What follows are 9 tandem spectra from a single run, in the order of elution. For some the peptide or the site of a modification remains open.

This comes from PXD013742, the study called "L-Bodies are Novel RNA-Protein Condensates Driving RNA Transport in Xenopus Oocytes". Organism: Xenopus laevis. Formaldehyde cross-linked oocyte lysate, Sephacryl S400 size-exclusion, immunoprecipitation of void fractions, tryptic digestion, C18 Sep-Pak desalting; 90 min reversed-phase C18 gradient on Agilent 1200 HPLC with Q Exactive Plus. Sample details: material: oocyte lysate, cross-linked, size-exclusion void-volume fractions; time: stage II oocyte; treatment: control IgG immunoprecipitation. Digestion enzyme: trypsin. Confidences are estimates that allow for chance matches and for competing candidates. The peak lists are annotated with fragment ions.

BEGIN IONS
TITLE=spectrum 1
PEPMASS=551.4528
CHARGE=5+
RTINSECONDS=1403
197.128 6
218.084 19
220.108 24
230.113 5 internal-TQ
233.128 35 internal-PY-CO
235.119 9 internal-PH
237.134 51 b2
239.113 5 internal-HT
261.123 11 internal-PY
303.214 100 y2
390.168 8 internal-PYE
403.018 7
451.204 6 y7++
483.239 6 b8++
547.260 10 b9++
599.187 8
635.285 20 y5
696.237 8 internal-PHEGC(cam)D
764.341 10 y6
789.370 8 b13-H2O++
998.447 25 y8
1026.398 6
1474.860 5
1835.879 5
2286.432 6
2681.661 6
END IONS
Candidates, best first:
- VHQFSHTQQLPYEC(cam)PHEGC(cam)DKR (confidence 0.90)

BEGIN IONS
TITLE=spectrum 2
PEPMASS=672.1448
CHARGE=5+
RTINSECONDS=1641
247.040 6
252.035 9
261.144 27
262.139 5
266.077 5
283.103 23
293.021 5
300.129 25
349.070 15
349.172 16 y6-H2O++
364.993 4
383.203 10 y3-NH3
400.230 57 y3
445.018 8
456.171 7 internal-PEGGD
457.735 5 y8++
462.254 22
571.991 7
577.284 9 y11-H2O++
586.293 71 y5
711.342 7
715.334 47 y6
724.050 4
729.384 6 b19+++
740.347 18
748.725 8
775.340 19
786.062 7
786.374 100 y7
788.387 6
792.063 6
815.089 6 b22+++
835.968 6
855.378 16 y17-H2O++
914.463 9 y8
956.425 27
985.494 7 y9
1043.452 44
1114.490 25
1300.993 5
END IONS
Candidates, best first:
- FRRPFRPRPPPPQTPEGGDGEAKAEGEPQR (confidence 0.60)

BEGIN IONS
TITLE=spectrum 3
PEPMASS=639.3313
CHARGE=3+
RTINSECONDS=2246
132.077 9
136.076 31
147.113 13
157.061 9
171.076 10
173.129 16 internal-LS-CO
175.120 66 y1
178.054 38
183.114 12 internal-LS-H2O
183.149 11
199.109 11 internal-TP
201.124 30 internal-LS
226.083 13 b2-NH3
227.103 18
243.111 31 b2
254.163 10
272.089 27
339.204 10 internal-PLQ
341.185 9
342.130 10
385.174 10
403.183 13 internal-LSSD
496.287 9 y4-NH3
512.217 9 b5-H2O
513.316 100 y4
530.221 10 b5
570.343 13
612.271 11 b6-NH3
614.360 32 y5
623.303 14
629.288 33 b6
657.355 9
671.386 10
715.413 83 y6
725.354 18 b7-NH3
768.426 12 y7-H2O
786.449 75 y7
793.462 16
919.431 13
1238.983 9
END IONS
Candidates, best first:
- NQESAVLSSDVATTPLQR (confidence 0.90)

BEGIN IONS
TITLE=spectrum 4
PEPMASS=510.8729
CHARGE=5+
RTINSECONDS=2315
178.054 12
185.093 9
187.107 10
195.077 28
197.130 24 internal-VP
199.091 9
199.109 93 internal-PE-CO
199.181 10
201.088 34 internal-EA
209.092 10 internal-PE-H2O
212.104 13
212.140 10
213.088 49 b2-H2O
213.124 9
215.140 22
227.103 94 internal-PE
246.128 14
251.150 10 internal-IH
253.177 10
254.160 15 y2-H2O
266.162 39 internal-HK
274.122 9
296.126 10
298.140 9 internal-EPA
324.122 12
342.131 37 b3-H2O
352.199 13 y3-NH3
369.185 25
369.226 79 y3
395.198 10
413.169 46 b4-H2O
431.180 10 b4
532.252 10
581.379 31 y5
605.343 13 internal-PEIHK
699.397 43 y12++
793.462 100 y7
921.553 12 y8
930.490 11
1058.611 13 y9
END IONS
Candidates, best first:
- ETEAVTQPEPAPEIHKPDIVPPR (confidence 0.90)

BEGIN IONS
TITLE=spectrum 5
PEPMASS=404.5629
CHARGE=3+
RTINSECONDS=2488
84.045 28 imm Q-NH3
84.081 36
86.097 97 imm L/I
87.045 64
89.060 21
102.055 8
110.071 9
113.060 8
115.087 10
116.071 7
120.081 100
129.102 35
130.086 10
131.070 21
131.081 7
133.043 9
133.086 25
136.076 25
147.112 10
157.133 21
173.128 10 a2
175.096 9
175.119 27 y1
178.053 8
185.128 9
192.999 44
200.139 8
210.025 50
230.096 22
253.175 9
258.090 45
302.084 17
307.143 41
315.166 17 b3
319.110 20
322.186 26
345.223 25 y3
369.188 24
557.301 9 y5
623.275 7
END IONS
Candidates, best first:
- TVNLQVPDLGR (confidence 0.90)

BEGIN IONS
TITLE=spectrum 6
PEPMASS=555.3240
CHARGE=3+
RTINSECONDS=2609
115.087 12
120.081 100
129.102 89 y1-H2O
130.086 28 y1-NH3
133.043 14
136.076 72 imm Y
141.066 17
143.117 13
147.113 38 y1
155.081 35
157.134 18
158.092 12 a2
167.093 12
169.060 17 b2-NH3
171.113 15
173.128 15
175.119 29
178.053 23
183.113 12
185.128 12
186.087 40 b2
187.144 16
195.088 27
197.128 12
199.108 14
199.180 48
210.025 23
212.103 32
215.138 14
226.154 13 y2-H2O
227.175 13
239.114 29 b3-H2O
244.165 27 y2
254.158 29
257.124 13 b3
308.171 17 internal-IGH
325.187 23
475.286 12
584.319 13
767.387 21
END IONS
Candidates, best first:
- ANALTPGVIYIGHIPK (confidence 0.90)

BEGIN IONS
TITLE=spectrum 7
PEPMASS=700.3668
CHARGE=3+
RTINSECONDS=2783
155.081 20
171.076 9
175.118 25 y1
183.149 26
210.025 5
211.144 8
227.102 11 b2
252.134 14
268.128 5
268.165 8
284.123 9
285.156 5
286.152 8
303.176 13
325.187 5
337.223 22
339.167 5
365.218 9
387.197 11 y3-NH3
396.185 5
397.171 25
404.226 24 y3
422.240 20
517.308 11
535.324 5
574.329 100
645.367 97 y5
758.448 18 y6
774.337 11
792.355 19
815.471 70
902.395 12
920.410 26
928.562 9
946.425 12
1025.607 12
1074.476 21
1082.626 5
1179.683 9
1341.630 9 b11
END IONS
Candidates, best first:
- EPERLSEERSQILQQTR (confidence 0.90)

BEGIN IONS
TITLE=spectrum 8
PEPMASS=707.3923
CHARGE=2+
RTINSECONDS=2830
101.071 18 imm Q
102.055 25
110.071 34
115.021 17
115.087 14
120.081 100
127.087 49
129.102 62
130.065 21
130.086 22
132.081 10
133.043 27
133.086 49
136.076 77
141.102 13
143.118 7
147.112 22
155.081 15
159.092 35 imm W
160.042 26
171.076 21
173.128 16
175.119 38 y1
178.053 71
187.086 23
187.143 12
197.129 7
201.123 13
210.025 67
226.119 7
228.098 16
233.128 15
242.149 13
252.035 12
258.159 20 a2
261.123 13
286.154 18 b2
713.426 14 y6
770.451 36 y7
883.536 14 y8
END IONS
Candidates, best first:
- VWSSALGPSQLLR (confidence 0.90)

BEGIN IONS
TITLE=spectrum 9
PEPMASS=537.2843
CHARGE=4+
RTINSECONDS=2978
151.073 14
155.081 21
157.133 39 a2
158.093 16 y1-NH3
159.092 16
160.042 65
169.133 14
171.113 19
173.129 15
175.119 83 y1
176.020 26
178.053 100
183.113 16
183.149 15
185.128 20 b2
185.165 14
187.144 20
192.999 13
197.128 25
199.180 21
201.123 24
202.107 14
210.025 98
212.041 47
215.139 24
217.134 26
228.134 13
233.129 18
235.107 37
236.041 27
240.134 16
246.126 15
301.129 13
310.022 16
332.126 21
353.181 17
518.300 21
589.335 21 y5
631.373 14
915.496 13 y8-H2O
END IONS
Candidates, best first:
- LAPFQDKGENLSEKTEALR (confidence 0.60)